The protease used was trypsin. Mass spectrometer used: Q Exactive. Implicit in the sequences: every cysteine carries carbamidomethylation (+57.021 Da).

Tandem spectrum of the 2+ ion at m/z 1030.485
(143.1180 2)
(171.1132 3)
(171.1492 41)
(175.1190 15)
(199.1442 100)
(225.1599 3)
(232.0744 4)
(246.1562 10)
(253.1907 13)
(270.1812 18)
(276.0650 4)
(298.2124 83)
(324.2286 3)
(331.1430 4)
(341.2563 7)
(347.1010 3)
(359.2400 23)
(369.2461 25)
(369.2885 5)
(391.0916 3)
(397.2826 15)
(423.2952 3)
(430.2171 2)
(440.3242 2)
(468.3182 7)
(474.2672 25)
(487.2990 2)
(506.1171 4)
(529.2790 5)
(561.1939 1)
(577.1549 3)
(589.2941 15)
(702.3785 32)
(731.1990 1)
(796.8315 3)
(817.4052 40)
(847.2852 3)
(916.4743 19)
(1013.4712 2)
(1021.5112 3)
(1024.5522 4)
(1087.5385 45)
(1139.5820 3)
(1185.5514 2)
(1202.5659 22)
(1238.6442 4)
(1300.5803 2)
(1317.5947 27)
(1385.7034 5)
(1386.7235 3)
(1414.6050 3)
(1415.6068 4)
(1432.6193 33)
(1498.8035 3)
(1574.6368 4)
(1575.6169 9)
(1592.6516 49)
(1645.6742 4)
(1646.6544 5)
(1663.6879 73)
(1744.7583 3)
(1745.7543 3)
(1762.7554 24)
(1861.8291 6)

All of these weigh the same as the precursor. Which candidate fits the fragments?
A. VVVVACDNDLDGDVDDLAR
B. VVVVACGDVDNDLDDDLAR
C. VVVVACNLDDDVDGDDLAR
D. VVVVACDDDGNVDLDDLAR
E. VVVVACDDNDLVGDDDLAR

(D)

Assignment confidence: very strong, 99%
Ions assigned:
- int VA-CO, 143.1180
- int VA, 171.1132
- a2+, 171.1492
- y1+, 175.1190
- b2+, 199.1442
- int AC, 232.0744
- y2+, 246.1562
- int VVA, 270.1812
- int CD, 276.0650
- b3+, 298.2124
- int VAC, 331.1430
- int ACD, 347.1010
- y3+, 359.2400
- a4+, 369.2885
- int CDD, 391.0916
- b4+, 397.2826
- a5+, 440.3242
- b5+, 468.3182
- y4+, 474.2672
- int CDDD, 506.1171
- y5+, 589.2941
- y6+, 702.3785
- y14++, 796.8315
- y7+, 817.4052
- y8+, 916.4743
- y10+, 1087.5385
- y11+, 1202.5659
- y12+, 1317.5947
- y13-H2O+, 1414.6050
- y13-H2O+ 13C, 1415.6068
- y13+, 1432.6193
- y14-H2O+, 1574.6368
- y14-NH3+, 1575.6169
- y14+, 1592.6516
- y15-H2O+, 1645.6742
- y15-NH3+, 1646.6544
- y15+, 1663.6879
- y16-H2O+, 1744.7583
- y16-H2O+ 13C, 1745.7543
- y16+, 1762.7554
- y17+, 1861.8291